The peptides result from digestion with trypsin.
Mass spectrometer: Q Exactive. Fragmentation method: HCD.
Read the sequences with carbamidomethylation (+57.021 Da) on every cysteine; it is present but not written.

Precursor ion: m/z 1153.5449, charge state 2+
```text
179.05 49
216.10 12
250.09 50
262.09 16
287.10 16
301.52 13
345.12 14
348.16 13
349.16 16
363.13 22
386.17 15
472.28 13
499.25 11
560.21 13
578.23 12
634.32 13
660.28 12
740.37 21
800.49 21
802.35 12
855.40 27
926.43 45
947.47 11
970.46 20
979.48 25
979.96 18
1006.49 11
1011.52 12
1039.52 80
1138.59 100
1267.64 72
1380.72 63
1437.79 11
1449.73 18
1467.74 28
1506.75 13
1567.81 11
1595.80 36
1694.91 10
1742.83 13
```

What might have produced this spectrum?
FEALAAHDALVELSGAM(+15.99)NTVAC
Chance of being right: 0.99

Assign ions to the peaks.
* 179.05 = y1
* 216.10 = int. NT
* 250.09 = y2
* 262.09 = int. M(+15.99)N
* 345.12 = int. M(+15.99)NT-H2O
* 348.16 = b3
* 349.16 = y3
* 363.13 = int. M(+15.99)NT
* 634.32 = b12++
* 740.37 = b7
* 855.40 = b8
* 926.43 = b9
* 970.46 = b19-H2O++
* 979.48 = b19++
* 979.96 = y19++
* 1006.49 = y20-H2O++
* 1011.52 = a10
* 1039.52 = b10
* 1138.59 = b11
* 1267.64 = b12
* 1380.72 = b13
* 1449.73 = b14-H2O
* 1467.74 = b14
* 1506.75 = b15-H2O
* 1567.81 = a16
* 1595.80 = b16
* 1742.83 = b17

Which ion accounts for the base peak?
At m/z 1138.59 the ion is b11, which denotes the first 11 residues (FEALAAHDALV), charge 1+.

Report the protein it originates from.
Fumarate hydratase, mitochondrial (FH, A0A8V0Y9B0, Gallus gallus), residues 309 to 330.